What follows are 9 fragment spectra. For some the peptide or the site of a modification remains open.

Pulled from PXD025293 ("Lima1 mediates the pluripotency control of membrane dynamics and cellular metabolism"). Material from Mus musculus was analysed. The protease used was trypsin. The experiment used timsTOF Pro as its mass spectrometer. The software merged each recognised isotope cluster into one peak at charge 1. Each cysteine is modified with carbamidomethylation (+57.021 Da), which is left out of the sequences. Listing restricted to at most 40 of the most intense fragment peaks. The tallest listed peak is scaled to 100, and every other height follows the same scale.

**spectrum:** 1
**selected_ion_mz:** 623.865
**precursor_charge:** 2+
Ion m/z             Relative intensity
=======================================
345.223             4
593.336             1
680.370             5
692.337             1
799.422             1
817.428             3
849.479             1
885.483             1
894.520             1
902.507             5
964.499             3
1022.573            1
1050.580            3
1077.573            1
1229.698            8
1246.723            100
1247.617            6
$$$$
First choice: RLQYLIDLGR
Estimated probability: 0.60
Also possible: none in contention
Fragment assignments: precursor 1246.723, b7 902.507, y3 345.223, b7-NH3 885.483, y7 849.479

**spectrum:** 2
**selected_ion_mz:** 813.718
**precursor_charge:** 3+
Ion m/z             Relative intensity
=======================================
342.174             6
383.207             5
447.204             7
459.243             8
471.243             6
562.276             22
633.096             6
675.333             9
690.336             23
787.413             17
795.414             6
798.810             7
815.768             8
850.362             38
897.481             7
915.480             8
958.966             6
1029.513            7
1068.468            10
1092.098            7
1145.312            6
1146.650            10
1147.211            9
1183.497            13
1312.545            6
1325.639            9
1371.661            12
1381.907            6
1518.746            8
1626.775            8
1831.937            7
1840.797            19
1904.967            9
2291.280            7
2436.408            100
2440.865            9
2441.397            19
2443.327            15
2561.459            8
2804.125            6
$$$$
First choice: WLM(ox)INIQNVQDFACQCLNR
Estimated probability: 0.99
Also possible: none in contention
Fragment assignments: y6 850.362, y5 690.336, y4 562.276, b6 787.413, y9 1183.497, b11 1371.661, y8 1068.468, b7 915.480, b12 1518.746, b8 1029.513, b3 447.204, int QNV 342.174, b3-CH4SO 383.207

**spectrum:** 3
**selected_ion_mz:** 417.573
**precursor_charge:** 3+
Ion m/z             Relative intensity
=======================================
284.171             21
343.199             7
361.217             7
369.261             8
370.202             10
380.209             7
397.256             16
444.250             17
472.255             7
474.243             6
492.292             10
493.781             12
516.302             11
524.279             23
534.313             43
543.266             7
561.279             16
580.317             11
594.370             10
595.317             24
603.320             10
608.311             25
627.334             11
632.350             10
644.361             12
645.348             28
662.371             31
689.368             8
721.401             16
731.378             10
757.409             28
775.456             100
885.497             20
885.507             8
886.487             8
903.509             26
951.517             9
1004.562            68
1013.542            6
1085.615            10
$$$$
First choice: FVTQIQHIHK
Estimated probability: 0.99
Also possible: none in contention
Fragment assignments: y6 775.456, y8 1004.562, y4 534.313, y5 662.371, y5-NH3 645.348, y7 903.509, y2 284.171, y3 397.256, y8-H2O²⁺ 493.781, y4-H2O 516.302, int IQHI 492.292, y9-H2O 1085.615, y7-NH3 886.487, int TQI 343.199

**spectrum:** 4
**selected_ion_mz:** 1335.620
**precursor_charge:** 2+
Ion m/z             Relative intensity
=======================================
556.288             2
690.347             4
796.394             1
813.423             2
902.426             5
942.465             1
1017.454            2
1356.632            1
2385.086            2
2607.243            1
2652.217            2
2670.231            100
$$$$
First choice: VWGNVGTVEWADPIEDPDPEVM(ox)AK
Estimated probability: 0.90
Also possible: none in contention
Fragment assignments: precursor 2670.231, y8 902.426, y6 690.347, b8 813.423, y22 2385.086, y9 1017.454, b5 556.288, b9 942.465, b8-NH3 796.394, y12 1356.632

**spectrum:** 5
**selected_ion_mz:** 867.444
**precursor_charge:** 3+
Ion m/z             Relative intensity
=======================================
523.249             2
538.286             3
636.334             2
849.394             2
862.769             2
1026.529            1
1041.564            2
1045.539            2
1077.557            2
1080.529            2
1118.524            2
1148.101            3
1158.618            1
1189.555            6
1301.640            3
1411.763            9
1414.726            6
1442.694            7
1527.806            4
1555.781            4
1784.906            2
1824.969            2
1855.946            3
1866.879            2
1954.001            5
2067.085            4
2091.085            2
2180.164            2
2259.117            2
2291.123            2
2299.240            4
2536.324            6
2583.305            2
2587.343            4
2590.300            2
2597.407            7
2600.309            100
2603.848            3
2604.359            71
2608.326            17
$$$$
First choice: DLLVHWCHGAPGVIYM(ox)LIQAYK
Estimated probability: 0.90
Also possible: none in contention
Fragment assignments: precursor 2600.309, y12 1411.763, b13 1442.694, b10 1189.555, b14 1555.781, y19 2259.117, y18²⁺ 1080.529, b9 1118.524, y8 1045.539, b20 2291.123, y9 1158.618

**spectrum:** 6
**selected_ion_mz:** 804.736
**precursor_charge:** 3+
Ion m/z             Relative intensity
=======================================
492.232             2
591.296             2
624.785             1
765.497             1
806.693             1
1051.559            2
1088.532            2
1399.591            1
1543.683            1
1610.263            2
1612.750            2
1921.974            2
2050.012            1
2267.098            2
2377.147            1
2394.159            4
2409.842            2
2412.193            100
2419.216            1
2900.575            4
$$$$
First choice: NLERPLQAELCFNHVVESEK
Estimated probability: 0.90
Also possible: none in contention
Fragment assignments: precursor 2412.193, y9 1088.532, b9 1051.559, y4 492.232, y5 591.296, b17 2050.012, y10²⁺ 624.785

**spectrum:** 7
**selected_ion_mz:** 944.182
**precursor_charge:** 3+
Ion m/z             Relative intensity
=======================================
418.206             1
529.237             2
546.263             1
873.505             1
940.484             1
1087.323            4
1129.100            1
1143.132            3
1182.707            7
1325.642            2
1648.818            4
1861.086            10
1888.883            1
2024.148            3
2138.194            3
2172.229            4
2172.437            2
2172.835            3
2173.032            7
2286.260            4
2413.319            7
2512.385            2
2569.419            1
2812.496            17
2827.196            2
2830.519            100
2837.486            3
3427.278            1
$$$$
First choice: FNGVQFNYPTRPNIPVLQGLSLEVK
Estimated probability: 0.90
Also possible: none in contention
Fragment assignments: precursor 2830.519, y17 1861.086, y21 2413.319, y11 1182.707, b14 1648.818, y18 2024.148, y19 2138.194, y20²⁺ 1143.132, b5-NH3 529.237, y22 2512.385, y23 2569.419, b4 418.206, y8 873.505, b5 546.263

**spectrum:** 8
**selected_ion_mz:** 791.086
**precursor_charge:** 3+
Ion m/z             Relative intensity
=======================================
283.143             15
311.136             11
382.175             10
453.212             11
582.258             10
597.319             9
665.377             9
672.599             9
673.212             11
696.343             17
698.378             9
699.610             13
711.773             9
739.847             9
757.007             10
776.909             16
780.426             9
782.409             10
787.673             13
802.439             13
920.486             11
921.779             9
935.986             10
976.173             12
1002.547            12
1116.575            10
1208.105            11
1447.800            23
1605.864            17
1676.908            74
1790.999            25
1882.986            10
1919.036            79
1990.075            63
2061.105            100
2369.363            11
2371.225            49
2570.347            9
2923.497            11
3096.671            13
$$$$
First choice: FYAAEIASALGYLHSLNIVYR
Estimated probability: 0.90
Also possible: none in contention
Fragment assignments: y19 2061.105, y17 1919.036, y15 1676.908, y18 1990.075, precursor 2371.225, y12 1447.800, y14 1605.864, a2 283.143, b2 311.136, b4 453.212, b5 582.258, b3 382.175

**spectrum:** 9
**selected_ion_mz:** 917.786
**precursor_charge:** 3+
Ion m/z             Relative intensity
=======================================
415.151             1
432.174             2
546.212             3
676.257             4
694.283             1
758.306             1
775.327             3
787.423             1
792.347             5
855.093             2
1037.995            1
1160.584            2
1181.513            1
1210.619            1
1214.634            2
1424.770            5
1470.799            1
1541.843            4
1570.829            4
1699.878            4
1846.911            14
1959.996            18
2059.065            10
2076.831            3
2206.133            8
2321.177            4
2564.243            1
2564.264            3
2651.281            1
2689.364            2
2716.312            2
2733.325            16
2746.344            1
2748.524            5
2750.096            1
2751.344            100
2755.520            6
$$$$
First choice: TSNENFVLM(ox)EFPIEAQDHVLVFR
Estimated probability: 0.90
Also possible: none in contention
Fragment assignments: precursor 2751.344, y16 1959.996, y15 1846.911, y17 2059.065, y18 2206.133, b7 792.347, y14 1699.878, y13 1570.829, b6-NH3 676.257, b7-NH3 775.327, b5 546.212, b4 432.174, y19²⁺ 1160.584, y21³⁺ 855.093, b10 1181.513